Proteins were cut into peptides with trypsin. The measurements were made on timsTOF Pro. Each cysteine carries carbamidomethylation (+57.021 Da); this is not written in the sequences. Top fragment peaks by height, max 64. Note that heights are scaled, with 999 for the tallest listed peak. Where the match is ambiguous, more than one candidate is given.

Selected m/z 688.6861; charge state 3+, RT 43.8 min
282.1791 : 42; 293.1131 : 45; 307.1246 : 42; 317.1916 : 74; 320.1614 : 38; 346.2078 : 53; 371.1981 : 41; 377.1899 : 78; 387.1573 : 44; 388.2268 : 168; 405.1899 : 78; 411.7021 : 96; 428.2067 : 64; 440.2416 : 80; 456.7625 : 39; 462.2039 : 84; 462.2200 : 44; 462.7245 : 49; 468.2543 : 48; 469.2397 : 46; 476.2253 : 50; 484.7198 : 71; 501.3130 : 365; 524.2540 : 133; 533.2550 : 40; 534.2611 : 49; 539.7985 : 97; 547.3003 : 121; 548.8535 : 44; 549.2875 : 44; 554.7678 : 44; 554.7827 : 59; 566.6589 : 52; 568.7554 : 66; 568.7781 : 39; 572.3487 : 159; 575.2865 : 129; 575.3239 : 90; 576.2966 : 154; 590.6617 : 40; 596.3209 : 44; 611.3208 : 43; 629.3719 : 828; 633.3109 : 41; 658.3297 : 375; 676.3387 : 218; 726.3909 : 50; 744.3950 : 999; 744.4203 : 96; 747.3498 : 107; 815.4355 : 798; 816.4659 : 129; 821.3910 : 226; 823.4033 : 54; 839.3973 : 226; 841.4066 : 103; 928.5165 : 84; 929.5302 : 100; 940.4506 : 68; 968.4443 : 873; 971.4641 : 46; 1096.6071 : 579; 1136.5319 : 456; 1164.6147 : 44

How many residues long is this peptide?
The peptide is 21 residues long.

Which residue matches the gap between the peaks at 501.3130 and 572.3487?
The separation is 71.0357, consistent with alanine (A) at residue mass 71.0371.

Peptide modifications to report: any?
Yes - cyclisation to pyroglutamate on the N-terminus.

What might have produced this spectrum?
[Gln->pyro-Glu]-QGHVGLTYEPALADGALAAAR
Conf.: almost certain

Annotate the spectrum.
- 282.1791: int(PAL)
- 293.1131: int(YE)
- 317.1916: y3
- 371.1981: y4-NH3
- 377.1899: a4
- 388.2268: y4
- 405.1899: b4
- 462.2039: b5
- 484.7198: b9²⁺
- 501.3130: y5
- 524.2540: b10-H2O²⁺
- 533.2550: b10²⁺
- 539.7985: y12-H2O²⁺
- 547.3003: a6
- 568.7781: b11²⁺
- 572.3487: y6
- 575.2865: b6
- 629.3719: y7
- 658.3297: b7-H2O
- 676.3387: b7
- 726.3909: y8-H2O
- 744.3950: y8
- 815.4355: y9
- 821.3910: b8-H2O
- 839.3973: b8
- 928.5165: y10
- 940.4506: a9
- 968.4443: b9
- 1096.6071: y12
- 1136.5319: b11

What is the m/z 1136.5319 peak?
Peak m/z 1136.5319 -> b11: the first 11 residues (QGHVGLTYEPA), charge 1+.